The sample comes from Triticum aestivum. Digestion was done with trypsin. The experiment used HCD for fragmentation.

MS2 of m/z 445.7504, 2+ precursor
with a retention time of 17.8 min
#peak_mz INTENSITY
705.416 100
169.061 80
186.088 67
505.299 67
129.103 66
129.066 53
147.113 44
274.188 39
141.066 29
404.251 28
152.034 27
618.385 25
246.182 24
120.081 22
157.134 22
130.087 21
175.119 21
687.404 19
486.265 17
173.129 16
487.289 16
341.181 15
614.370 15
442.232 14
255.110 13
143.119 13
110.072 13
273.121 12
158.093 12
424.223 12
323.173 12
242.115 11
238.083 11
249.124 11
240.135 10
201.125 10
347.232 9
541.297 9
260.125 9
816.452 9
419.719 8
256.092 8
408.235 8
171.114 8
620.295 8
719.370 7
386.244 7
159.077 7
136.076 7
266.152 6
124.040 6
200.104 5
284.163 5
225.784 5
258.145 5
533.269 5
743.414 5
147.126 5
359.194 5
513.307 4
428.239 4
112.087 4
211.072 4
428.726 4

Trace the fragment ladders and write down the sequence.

A precursor at m/z 445.7504 with charge 2+ means a neutral mass of 889.486 Da.

With water plus a proton (19.018) as the starting point, the y ladder from the C-terminus reads:
y1 147.113: +128.095 = K
y2 246.182: +99.069 = V
y3 347.232: +101.050 = T
y4 404.251: +57.019 = G
y5 505.299: +101.048 = T
y6 618.385: +113.086 = L/I
y7 705.416: +87.031 = S
MH+ exceeds the last y ion by 185.08, corresponding to a gap consistent with A + N, or G + Q

From the N-terminus, the b series, with one proton (1.007) as its origin:
b2 186.088: +185.081 = a gap consistent with A + N, or G + Q
b3 273.121: +87.033 = S

Sequence with mass gaps: (185.081 Da)SLTGTVK. Mass does not tell L from I, so L stands for either.

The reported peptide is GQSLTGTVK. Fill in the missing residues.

185.081: GQ, 185.080 by calculation
Whole peptide: calculated 889.487 Da, measured 889.486.

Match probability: 99%
Annotation: y1-18 at 129.103; y1-17 at 130.087; int. TG-18 at 141.066; y1 at 147.113; a2 at 158.093; int. TG at 159.077; b2-17 at 169.061; int. SL-28 at 173.129; b2 at 186.088; int. SL at 201.125; int. GTV-18 at 240.135; int. TGT-18 at 242.115; y2 at 246.182; b3-18 at 255.110; b3-17 at 256.092; int. GTV at 258.145; int. TGT at 260.125; b3 at 273.121; y3 at 347.232; int. SLTG at 359.194; y4-18 at 386.244; y4 at 404.251; y8-18^2 at 408.235; y5-18 at 487.289; y5 at 505.299; y6 at 618.385; y7-18 at 687.404; y7 at 705.416; y8-17 at 816.452